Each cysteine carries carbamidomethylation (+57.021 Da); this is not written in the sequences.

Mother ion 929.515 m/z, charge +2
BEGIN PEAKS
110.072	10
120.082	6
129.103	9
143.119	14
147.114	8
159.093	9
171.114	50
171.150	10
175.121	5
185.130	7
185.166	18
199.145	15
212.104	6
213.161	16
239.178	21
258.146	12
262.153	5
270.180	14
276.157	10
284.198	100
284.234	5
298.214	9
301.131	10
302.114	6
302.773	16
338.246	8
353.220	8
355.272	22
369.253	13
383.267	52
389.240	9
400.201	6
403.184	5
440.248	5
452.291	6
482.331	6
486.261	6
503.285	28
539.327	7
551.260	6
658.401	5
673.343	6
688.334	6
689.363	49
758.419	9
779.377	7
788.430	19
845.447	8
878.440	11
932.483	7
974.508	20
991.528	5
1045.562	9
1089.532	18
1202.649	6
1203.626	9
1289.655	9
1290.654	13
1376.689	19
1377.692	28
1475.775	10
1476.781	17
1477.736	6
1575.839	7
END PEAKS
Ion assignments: 147.114 y1 +K; 276.157 y2 +E; 389.240 y3 +L; 503.285 y4 +N; 689.363 y5 +W; 788.430 y6 +V; 974.508 y7 +W; 1089.532 y8 +D; 1289.655 y10 +SL; 1376.689 y11 +S; 171.114 b2 +VA; 284.198 b3 +I; 383.267 b4 +V; 482.331 b5 +V; 129.103 y1-H2O; 258.146 y2-H2O; 486.261 y4-NH3; 143.119 a2; 355.272 a4; 171.150 int. VV-CO; 185.130 int. AI; 185.166 int. IV-CO; 199.145 int. VV; 213.161 int. IV; 301.131 int. WN; 302.114 int. DW; 400.201 int. VWN; 403.184 int. SSLD; 159.093 imm W; 1290.654 y10 isotope; 1377.692 y11 isotope
Proposed sequence: VAIVVSSLDWVWNLEK
Posterior probability: 0.99
Modifications: none; Formula: C88H136N20O24; Matched intensity: 68%; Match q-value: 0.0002; Order not fixed by the main ion series: V1-A2, S7-L8

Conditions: The study's record names Mus musculus and Rattus norvegicus. Peptides were produced with trypsin as the protease. Fragmentation was carried out by HCD.